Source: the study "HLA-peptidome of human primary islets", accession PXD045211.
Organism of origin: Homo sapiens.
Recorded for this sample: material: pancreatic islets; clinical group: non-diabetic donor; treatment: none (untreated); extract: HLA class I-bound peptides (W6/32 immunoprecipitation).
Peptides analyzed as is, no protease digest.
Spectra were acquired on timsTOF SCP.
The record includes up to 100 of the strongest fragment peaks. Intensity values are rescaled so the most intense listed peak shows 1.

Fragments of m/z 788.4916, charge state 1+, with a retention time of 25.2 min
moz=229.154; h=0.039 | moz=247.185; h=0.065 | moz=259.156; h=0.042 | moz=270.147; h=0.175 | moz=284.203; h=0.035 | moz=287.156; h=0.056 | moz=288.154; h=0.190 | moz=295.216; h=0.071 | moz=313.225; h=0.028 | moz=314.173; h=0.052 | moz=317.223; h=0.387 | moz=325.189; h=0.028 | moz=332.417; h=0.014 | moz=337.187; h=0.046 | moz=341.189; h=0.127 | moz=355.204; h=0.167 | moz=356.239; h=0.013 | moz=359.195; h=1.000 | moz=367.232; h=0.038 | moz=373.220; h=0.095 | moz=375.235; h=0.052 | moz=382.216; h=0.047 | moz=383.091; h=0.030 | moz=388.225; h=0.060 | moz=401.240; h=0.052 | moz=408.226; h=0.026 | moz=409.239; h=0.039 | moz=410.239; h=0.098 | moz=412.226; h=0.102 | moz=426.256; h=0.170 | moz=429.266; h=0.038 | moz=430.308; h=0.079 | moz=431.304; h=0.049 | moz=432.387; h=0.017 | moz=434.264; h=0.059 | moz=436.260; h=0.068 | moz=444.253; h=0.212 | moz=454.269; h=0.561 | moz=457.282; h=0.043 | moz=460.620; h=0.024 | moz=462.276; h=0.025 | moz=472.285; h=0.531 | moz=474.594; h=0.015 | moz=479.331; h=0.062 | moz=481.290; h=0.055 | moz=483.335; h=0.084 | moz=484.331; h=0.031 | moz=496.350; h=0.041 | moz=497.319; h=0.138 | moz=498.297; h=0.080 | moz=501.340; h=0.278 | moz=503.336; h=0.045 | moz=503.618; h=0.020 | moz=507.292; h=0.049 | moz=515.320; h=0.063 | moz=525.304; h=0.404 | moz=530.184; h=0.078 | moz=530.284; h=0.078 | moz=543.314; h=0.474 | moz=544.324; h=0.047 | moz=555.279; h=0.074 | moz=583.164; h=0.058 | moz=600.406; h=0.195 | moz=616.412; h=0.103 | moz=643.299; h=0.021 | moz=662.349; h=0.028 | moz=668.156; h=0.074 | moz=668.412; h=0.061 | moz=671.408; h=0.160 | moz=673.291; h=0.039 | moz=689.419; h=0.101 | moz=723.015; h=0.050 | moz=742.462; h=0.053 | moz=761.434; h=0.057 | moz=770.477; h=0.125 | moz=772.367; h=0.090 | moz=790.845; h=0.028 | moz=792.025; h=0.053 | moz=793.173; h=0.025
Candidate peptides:
1) STVALAKV | high
Modified residues: none | Calculated mass: 787.4804 Da | Mass error: +5.0 ppm | Backbone bonds with an ion: 6 of 7 | Measured neutral mass: 787.484 Da
Peak assignments: 288.154 b3, 313.225 internal LAK, 317.223 y3, 341.189 b4-18, 359.195 b4, 430.308 y4, 431.304 y4 13C, 454.269 b5-18, 472.285 b5, 484.331 y5-17, 501.340 y5, 515.320 a6, 525.304 b6-18, 543.314 b6, 544.324 b6 13C, 600.406 y6, 671.408 b7, 770.477 prec-18